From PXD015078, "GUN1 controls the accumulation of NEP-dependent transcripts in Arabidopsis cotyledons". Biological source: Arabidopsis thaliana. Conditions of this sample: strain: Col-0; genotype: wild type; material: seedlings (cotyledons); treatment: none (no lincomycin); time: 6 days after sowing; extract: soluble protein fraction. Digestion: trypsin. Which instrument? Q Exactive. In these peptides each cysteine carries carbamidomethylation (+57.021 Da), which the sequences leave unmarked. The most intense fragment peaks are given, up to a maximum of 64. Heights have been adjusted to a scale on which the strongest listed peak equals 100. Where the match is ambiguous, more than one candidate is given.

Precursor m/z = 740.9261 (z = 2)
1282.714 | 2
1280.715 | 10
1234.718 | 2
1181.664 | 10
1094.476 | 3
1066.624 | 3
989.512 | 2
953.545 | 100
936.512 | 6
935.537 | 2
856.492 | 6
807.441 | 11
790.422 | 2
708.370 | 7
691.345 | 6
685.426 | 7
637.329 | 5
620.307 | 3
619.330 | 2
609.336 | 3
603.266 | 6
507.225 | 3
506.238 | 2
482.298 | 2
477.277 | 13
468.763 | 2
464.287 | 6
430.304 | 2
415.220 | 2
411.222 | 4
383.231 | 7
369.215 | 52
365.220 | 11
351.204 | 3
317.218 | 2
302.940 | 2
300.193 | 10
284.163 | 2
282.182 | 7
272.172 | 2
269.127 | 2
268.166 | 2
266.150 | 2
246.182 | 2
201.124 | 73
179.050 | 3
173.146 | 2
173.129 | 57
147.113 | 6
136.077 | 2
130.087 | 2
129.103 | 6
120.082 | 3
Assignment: TVVS[+27.9949]IPNGPSALAVK
Reliability: probable, 90%
PTMs: formylation on S4; Chemical formula: C66H113N17O21; Monoisotopic mass: 1479.8297 Da; Mass error: +5.4 ppm; Bond coverage: 10 of 14; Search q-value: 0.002; Neutral mass: 1479.838 Da; Order taken from the database: T1-V2, N7-G8, P9-A11
Matched peaks: 129.103 -> y1-H2O; 130.087 -> y1-NH3; 147.113 -> y1; 173.129 -> a2; 201.124 -> b2; 246.182 -> y2; 269.127 -> internal PNG; 282.182 -> b3-H2O; 300.193 -> b3; 317.218 -> y3; 369.215 -> internal PSAL; 415.220 -> b4; 430.304 -> y4; 468.763 -> y10-NH3++; 477.277 -> y10++; 685.426 -> y7; 856.492 -> y9; 935.537 -> y10-H2O; 936.512 -> y10-NH3; 953.545 -> y10; 1066.624 -> y11; 1181.664 -> y12; 1280.715 -> y13